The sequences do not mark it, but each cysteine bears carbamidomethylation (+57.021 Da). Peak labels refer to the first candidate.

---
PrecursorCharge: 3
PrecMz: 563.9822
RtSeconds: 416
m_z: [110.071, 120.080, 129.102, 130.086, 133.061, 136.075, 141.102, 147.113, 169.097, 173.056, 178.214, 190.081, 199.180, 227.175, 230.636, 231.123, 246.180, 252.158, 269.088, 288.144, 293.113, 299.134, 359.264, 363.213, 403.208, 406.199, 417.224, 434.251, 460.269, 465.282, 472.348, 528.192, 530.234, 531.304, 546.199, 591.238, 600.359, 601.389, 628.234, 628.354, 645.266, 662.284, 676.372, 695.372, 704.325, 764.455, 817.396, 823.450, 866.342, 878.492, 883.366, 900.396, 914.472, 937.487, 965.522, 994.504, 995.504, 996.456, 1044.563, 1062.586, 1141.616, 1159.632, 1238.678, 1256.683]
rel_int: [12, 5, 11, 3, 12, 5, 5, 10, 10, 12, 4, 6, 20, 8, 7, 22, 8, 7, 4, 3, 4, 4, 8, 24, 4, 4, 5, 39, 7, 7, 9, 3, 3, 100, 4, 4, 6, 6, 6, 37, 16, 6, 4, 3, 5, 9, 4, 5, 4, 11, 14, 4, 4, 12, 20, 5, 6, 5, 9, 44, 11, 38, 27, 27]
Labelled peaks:
147.113,y1
246.180,y2
359.264,y3
472.348,y4
601.389,y5
764.455,y6
878.492,y7
965.522,y8
1062.586,y9
1159.632,y10
1256.683,y11
363.213,b3
434.251,b4
531.304,b5
628.354,b6
129.102,y1-H2O
130.086,y1-NH3
1044.563,y9-H2O
1141.616,y10-H2O
1238.678,y11-H2O
417.224,b4-NH3
600.359,a6
141.102,internal PA-CO
169.097,internal PA
199.180,internal IL-CO
227.175,internal IL
293.113,internal YE
299.134,internal PSN
403.208,internal HPAP
406.199,internal YEI
591.238,internal PSNYE
704.325,internal PSNYEI
110.071,imm H
136.075,imm Y
Proposed peptide: KHPAPPPSNYEILVK
Estimated confidence: very strong, 98%
PTMs: none; Chemical formula: C79H124N20O21; Calculated monoisotopic mass: 1688.9250 Da; Intensity explained: 73%; Bond coverage: 12 of 14; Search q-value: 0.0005; Neutral mass: 1688.925 Da

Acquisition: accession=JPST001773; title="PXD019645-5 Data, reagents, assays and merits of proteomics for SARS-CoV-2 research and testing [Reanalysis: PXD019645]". Digestion enzyme: trypsin. The experiment used Orbitrap Fusion Lumos as its mass spectrometer.